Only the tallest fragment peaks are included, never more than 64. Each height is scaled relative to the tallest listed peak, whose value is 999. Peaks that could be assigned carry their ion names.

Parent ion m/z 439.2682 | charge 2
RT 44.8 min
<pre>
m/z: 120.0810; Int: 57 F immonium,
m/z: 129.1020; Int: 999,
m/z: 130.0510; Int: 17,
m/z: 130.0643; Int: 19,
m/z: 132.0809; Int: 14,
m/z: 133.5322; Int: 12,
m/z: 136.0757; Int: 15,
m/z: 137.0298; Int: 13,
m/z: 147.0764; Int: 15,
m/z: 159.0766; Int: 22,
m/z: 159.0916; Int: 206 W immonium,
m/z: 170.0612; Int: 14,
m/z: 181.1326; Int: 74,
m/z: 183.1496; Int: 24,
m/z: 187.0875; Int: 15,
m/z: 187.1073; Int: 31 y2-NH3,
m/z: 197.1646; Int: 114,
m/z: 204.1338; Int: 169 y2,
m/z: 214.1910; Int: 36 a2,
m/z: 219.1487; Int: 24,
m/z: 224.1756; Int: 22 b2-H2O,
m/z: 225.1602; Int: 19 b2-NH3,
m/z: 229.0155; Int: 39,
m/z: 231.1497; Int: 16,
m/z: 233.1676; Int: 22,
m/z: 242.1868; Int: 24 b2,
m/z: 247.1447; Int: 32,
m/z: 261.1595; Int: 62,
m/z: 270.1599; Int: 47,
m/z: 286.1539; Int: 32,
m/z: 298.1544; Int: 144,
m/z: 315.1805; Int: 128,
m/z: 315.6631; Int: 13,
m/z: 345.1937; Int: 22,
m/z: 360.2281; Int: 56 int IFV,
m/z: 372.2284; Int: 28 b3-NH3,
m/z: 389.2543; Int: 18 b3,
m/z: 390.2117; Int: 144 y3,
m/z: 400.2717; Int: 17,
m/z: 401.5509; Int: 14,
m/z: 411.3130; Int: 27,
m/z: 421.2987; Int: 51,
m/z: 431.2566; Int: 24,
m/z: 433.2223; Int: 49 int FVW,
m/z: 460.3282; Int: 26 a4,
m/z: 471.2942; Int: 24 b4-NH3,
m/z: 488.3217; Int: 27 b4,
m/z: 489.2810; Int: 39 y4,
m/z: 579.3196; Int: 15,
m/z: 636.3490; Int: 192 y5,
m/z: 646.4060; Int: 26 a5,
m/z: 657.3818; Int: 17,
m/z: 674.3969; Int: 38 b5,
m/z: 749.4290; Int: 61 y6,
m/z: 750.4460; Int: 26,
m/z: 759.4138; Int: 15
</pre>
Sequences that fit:
1. KIFVWKG - 99%
Calculated mass: 876.5222 Da | Intensity explained: 37% | Bonds covered: 5 of 6 | Measured neutral mass: 876.522 Da

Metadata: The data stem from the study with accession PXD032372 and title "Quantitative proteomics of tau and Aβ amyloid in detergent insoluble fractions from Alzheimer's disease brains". The biological material was derived from Homo sapiens. Proteolysis was carried out with Lys-N. Acquired on Orbitrap Eclipse with HCD.